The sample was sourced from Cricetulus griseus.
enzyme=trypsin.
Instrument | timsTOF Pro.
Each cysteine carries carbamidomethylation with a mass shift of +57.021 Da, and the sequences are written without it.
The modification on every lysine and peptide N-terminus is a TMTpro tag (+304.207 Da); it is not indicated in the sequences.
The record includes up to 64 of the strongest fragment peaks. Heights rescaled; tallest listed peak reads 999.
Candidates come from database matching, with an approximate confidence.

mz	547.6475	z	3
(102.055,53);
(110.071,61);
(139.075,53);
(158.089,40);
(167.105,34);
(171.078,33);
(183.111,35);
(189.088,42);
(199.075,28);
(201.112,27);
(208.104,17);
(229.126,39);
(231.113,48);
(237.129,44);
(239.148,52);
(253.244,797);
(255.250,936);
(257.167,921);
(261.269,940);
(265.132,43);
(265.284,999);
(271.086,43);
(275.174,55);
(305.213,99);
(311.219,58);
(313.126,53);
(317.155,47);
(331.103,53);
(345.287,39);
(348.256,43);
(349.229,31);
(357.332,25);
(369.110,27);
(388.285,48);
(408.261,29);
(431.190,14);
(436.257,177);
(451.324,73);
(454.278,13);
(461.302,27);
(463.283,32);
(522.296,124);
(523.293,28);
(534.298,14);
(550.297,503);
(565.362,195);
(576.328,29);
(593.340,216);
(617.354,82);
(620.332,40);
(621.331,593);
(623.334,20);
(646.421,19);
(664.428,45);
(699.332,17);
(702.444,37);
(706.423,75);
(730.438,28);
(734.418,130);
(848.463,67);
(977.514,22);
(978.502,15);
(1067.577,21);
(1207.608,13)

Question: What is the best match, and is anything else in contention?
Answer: MNALNEVNK
Confidence: almost certain
Could also be: nothing close

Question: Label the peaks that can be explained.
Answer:
621.331 b3
550.297 b2
593.340 a3
565.362 y2
436.257 b1
734.418 b4
522.296 a2
305.213 cleaved tag
706.423 a4
451.324 y1
848.463 b5
102.055 E immonium
664.428 y3
408.261 a1
977.514 b6
646.421 y3-H2O

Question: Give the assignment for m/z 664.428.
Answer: The ion at m/z 664.428 is y3, corresponding to the last 3 residues (VNK), charge 1+.

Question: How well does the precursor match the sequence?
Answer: Theoretical m/z 547.6477; mass error -0.4 ppm.

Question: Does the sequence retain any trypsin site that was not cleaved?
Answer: None were missed.

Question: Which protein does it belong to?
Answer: ubiquitinyl hydrolase 1 (Usp9x, A0A8C2MVQ0), residues 352 to 360 (not unique: other genes encoding it, 1).